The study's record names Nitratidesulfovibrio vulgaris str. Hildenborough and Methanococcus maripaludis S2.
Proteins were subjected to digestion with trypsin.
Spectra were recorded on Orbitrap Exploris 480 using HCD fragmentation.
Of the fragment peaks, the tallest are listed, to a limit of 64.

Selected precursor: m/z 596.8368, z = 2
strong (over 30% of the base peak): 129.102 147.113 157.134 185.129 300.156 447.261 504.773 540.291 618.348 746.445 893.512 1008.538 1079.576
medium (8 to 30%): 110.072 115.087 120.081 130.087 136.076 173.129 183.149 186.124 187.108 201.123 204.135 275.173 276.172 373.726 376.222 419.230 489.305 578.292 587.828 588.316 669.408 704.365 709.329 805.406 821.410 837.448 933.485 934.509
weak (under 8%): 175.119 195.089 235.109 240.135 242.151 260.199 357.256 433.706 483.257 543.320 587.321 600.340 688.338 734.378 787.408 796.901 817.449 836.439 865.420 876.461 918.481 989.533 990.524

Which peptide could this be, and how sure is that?
IADFKELTAGK (confidence 0.99)

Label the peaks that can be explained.
540.291 → y10^2+
129.102 → y1-H2O
1008.538 → y9
504.773 → y9^2+
447.261 → y8^2+
157.134 → a2
618.348 → y6
746.445 → y7
300.156 → b3
1079.576 → y10
893.512 → y8
185.129 → b2
147.113 → y1
204.135 → y2
376.222 → y4
130.087 → y1-NH3
489.305 → y5
275.173 → y3
120.081 → F immonium
704.365 → b6
587.828 → precursor-H2O^2+
588.316 → precursor-NH3^2+
186.124 → y2-H2O
187.108 → y2-NH3
276.172 → internal FK
373.726 → y7^2+
600.340 → y6-H2O
990.524 → y9-H2O
817.449 → b7
989.533 → b9